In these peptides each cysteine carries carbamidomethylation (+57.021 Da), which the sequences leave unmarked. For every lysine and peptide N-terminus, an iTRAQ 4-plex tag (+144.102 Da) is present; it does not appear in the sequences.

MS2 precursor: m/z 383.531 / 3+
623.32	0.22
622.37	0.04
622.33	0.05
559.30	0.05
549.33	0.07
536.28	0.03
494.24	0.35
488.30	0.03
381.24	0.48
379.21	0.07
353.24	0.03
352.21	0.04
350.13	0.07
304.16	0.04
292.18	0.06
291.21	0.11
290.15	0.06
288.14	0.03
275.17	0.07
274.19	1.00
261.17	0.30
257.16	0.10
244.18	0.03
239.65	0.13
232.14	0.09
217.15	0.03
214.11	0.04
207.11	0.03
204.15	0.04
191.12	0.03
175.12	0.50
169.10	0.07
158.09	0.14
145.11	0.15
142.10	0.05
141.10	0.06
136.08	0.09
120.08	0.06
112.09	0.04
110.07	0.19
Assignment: FLTESHDR, almost certain
Modified residues: only the fixed ones | Theoretical neutral mass: 1147.5744 Da | Matched intensity: 25% | Backbone bonds with an ion: 4 of 7 | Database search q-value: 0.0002 | Precursor neutral mass: 1147.571 Da
Peak assignments: 110.07 -> immonium H | 112.09 -> immonium R-17 | 120.08 -> immonium F | 145.11 -> whole tag | 158.09 -> y1-17 | 175.12 -> y1 | 214.11 -> y3^2 | 290.15 -> y2 | 292.18 -> b1 | 488.30 -> b3-18

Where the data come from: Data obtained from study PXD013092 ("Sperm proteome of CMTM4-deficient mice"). Source organism: Mus musculus. Conditions of this sample: material: sperm; itraq mix: Cmtm4 knockout and wild type. Enzymatic digestion was performed using trypsin. Note that the instrument was Q Exactive.